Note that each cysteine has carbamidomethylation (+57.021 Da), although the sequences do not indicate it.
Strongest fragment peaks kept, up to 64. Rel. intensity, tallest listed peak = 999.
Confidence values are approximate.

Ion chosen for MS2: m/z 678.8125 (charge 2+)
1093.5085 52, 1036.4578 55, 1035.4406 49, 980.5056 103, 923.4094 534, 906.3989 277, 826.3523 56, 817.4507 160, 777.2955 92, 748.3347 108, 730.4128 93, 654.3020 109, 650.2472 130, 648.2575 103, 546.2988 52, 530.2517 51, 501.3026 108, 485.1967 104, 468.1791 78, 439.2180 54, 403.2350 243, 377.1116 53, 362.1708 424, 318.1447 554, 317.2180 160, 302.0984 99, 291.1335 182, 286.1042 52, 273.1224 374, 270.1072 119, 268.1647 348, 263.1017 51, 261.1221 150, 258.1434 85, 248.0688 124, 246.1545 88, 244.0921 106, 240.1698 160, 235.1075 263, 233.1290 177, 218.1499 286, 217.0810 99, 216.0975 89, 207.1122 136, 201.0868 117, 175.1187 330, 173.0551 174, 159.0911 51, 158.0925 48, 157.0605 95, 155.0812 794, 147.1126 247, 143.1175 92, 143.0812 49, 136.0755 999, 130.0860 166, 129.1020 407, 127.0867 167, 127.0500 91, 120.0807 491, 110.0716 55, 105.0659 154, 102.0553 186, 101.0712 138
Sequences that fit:
1. SCEYSALVNASR (confident, 99%)
Mods: only the fixed ones
Mass error: -2.6 ppm
Bonds covered: 6 of 11
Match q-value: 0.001
Protein match: GAE domain-containing protein (PHATR_13511, B5Y3G8)
Taxon: Phaeodactylum tricornutum
Precursor neutral mass: 1355.610 Da
Matched peaks: E immonium at 102.0553 | Y immonium at 136.0755 | y1-NH3 at 158.0925 | y1 at 175.1187 | b2 at 248.0688 | b3 at 377.1116 | y5 at 546.2988 | y7 at 730.4128 | y8 at 817.4507 | y9 at 980.5056

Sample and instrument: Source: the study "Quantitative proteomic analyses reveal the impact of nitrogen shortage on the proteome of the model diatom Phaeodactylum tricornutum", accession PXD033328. Organism of origin: Phaeodactylum tricornutum. The study provides a reference proteome of the model diatom Phaeodactylum tricornutum under nitrogen shortage. Cells were grown for 7 days in triplicate flasks in nitrogen-rich (10N10P) or nitrate-free (00N10P) artificial seawater medium, and proteomes were compared by label-free quantitative proteomics. Conditions of this sample: strain: Pt1 CCMP2561; material: cells; time: 7 days. For digestion, trypsin was used. Acquisition details: instrument Q Exactive HF, fragmentation HCD.